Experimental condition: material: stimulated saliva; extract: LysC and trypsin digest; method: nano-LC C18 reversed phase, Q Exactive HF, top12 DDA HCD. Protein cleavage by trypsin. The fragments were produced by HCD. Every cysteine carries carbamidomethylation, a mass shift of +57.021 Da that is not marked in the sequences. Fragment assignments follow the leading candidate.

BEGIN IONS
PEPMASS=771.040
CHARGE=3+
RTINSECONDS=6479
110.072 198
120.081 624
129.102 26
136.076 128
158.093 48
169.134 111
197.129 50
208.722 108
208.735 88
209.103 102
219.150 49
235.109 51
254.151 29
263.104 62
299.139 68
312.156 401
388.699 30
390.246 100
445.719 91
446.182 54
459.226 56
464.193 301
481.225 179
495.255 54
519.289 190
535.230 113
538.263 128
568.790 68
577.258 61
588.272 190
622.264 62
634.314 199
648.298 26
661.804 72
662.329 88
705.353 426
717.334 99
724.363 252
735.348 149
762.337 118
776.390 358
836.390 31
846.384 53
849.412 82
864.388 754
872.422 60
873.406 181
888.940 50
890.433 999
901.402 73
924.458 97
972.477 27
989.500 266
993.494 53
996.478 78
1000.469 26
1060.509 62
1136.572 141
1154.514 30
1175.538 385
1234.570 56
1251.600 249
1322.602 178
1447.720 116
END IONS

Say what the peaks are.
y3+ at 390.25, y4+ at 519.29, y5+ at 634.31, y6+ at 705.35, y7+ at 776.39, y7++ at 388.70, y8+ at 890.43, y8++ at 445.72, y9+ at 989.50, y9++ at 495.26, y10+ at 1136.57, y10++ at 568.79, y11+ at 1251.60, y13+ at 1447.72, y13++ at 724.36, y16++ at 888.94, y17++ at 924.46, y18+++ at 662.33, b3+ at 464.19, b4+ at 535.23, b5+ at 622.26, b6+ at 735.35, b7+ at 864.39, b8++ at 481.23, b9+ at 1060.51, b10+ at 1175.54, b10++ at 588.27, b11+ at 1322.60, b11++ at 661.80, y1-H2O+ at 129.10, y8-H2O+ at 872.42, y8-NH3+ at 873.41, y9-NH3+ at 972.48, y11-NH3+ at 1234.57, b3-H2O+ at 446.18, b6-H2O+ at 717.33, b7-H2O+ at 846.38, a2+ at 299.14, a7+ at 836.39, internal-PV-CO at 169.13, internal-PV at 197.13, internal-HA at 209.10, internal-DF-CO at 235.11, internal-DF at 263.10, internal-PVD at 312.16, internal-PVDF at 459.23, immonium H at 110.07, immonium F at 120.08, immonium Y at 136.08

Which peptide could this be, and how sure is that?
YYHASLEPVDFVNAADESRK (prob. 0.99)